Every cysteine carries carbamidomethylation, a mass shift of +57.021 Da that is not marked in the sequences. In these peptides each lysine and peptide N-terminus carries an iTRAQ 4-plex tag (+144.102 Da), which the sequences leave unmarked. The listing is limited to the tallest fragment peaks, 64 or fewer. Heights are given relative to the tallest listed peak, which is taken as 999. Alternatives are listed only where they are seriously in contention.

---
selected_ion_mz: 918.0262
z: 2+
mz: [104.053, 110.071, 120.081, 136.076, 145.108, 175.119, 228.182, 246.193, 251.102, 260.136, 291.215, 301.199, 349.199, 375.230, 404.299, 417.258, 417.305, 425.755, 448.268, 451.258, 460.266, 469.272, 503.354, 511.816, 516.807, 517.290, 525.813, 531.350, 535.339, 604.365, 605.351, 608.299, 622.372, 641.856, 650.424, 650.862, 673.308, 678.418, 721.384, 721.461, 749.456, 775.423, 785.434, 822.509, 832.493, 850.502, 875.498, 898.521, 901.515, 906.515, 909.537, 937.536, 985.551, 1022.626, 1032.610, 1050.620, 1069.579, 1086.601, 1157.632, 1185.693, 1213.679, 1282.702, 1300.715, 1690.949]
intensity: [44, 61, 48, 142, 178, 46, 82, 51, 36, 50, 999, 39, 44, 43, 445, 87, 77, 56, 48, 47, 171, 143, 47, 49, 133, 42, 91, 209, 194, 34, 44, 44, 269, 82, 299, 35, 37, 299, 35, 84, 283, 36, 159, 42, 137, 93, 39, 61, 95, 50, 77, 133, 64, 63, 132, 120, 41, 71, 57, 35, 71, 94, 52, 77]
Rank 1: KNFATSLYSMIK (0.99)
Monoisotopic mass: 1834.0388 Da
Precursor error: -0.5 ppm
Explained intensity: 84%
Bond coverage: 11 of 11
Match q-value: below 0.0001
Measured neutral mass: 1834.038 Da
Residues whose order the peaks leave open: none
Fragment assignments: 104.053 [immonium M], 120.081 [immonium F], 136.076 [immonium Y], 145.108 [whole tag], 251.102 [internal-YS], 291.215 [y1], 404.299 [y2], 417.305 [b1], 460.266 [b6-H2O++], 469.272 [b6++], 503.354 [a2], 516.807 [b7-H2O++], 525.813 [b7++], 531.350 [b2], 535.339 [y3], 604.365 [y4-H2O], 605.351 [y4-NH3], 622.372 [y4], 641.856 [b9-H2O++], 650.424 [a3], 650.862 [b9++], 678.418 [b3], 721.461 [a4], 749.456 [b4], 785.434 [y5], 822.509 [a5], 832.493 [b5-H2O], 850.502 [b5], 898.521 [y6], 909.537 [a6], 937.536 [b6], 985.551 [y7], 1022.626 [a7], 1032.610 [b7-H2O], 1050.620 [b7], 1069.579 [y8-NH3], 1086.601 [y8], 1157.632 [y9], 1185.693 [a8], 1213.679 [b8], 1282.702 [b9-H2O], 1300.715 [b9]

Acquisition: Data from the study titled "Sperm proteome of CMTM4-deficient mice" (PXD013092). Material from Mus musculus was analysed. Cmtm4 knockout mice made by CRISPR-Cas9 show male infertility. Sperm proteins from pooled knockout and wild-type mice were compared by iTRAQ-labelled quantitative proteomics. Sample details: material: sperm; itraq mix: Cmtm4 knockout and wild type. The proteins underwent trypsin digestion. Instrument of acquisition: Q Exactive.